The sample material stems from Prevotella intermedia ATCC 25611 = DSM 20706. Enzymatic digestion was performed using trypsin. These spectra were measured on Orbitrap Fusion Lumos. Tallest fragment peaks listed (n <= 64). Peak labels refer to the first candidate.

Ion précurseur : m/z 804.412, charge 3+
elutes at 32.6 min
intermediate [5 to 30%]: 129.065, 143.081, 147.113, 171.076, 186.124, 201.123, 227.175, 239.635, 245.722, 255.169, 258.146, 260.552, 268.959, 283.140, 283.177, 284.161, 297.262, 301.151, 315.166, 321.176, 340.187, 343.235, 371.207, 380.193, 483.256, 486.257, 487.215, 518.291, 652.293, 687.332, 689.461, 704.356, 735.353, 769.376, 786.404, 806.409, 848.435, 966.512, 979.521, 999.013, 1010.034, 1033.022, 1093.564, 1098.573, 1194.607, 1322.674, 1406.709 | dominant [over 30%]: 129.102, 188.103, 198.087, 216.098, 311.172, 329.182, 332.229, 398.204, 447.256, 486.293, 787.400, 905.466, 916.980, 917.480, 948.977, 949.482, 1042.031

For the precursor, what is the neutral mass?
The expression (m/z − 1.00728) × 3 evaluates to 2410.214 Da.

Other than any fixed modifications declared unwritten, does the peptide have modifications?
Yes. On the peptide: oxidation on M11 and deamidation on N20.

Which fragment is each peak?
y1-H2O 129.102; y1 147.113; internal GK 186.124; a2 188.103; b2-H2O 198.087; internal LS 201.123; b2 216.098; internal LL 227.175; internal KE 258.146; internal N[Deamidated]GK 301.151; b3-H2O 311.172; internal GKE 315.166; b3 329.182; y3 332.229; b4-H2O 398.204; y4 447.256; y5 518.291; y13^2 735.353; y15^2 848.435; y17^2 905.466; y18-CH4SO^2 916.980; y18-CH4SO^2 iso1 917.480; y18^2 948.977; y18^2 iso1 949.482; y9 979.521; y20-CH4SO^2 1010.034; y20-H2O^2 1033.022; y20^2 1042.031; y10 1093.564; y21^2 1098.573; y11 1194.607; y12 1322.674

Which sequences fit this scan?
NTLSVSGGLLM[Oxidation]QTNGKEFAN[Deamidated]GKK
Chance of being right: 98%

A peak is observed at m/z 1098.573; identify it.
m/z 1098.573 is y21^2: the last 21 residues (LSVSGGLLMQTNGKEFANGKK), charge 2+.